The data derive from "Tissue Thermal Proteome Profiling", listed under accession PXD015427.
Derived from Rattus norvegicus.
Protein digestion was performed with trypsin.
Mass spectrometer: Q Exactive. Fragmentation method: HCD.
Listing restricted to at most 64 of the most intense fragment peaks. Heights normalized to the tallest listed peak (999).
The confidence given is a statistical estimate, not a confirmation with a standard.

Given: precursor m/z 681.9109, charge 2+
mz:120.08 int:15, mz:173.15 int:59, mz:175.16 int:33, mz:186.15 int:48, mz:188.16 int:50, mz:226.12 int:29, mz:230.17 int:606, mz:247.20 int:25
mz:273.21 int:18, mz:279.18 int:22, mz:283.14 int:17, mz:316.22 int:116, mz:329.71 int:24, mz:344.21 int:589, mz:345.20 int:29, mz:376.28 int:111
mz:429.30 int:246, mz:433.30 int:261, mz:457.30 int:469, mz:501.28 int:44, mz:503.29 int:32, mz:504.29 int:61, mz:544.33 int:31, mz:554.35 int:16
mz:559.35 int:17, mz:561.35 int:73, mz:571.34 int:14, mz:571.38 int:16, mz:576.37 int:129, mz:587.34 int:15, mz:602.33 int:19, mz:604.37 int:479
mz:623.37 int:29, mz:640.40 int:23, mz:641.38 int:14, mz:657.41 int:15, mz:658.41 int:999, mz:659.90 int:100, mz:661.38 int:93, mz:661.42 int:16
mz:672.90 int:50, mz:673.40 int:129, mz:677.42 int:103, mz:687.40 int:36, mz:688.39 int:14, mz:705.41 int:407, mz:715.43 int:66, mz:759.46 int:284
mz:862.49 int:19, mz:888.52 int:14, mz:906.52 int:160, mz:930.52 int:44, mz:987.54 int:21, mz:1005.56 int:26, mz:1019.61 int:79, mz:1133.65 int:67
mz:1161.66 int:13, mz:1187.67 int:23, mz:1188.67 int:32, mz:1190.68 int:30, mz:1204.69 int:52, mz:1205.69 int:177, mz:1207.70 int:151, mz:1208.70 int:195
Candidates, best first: {"[TMT6plex]-NLFTPQGK[TMT6plex]": 0.99}
Elemental formula: C57[13C]8H105N13[15N]2O16
Calculated monoisotopic mass: 1361.8073 Da
Error: -0.0 ppm
Bonds covered: 7 of 7
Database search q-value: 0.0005
Protein match: Mitochondrial carnitine/acylcarnitine carrier protein (Slc25a20, P97521)
Residues: 195-202
Species: Rattus norvegicus
Measured neutral mass: 1361.807 Da
Order not fixed by the main ion series: none
Ion assignments: 376.28 -> y1 | 433.30 -> y2 | 561.35 -> y3 | 658.41 -> y4 | 329.71 -> y4^2+ | 759.46 -> y5 | 906.52 -> y6 | 1019.61 -> y7 | 344.21 -> b1 | 457.30 -> b2 | 604.37 -> b3 | 705.41 -> b4 | 930.52 -> b6 | 987.54 -> b7 | 544.33 -> y3-NH3 | 640.40 -> y4-H2O | 641.38 -> y4-NH3 | 888.52 -> y6-H2O | 587.34 -> b3-NH3 | 687.40 -> b4-H2O | 688.39 -> b4-NH3 | 316.22 -> a1 | 429.30 -> a2 | 576.37 -> a3 | 677.42 -> a4 | 672.90 -> prec-H2O^2+ | 673.40 -> prec-NH3^2+ | 226.12 -> internal-PQ | 283.14 -> internal-PQG | 120.08 -> F immonium | 230.17 -> tag ion